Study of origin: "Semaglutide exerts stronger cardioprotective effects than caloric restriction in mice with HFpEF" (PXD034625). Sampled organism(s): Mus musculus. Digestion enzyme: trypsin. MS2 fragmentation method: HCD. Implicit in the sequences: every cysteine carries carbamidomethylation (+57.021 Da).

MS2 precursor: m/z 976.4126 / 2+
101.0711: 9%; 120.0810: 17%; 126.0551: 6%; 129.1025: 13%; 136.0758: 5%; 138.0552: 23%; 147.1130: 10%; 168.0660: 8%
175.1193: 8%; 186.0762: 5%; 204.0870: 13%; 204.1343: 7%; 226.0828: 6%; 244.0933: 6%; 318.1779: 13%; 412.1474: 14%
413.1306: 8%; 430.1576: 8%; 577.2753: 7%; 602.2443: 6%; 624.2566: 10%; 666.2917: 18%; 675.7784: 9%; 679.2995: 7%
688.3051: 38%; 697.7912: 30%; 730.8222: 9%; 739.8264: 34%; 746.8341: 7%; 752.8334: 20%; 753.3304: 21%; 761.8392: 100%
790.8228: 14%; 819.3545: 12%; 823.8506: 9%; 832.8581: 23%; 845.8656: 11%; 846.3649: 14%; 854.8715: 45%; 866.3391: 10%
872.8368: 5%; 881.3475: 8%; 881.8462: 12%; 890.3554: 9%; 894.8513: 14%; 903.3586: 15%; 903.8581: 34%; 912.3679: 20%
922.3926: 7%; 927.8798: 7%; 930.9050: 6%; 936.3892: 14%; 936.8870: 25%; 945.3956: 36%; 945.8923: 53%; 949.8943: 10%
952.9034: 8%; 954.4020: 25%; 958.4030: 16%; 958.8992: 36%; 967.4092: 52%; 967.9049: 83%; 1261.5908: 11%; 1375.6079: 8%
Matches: not identified
Measured neutral mass: 1950.811 Da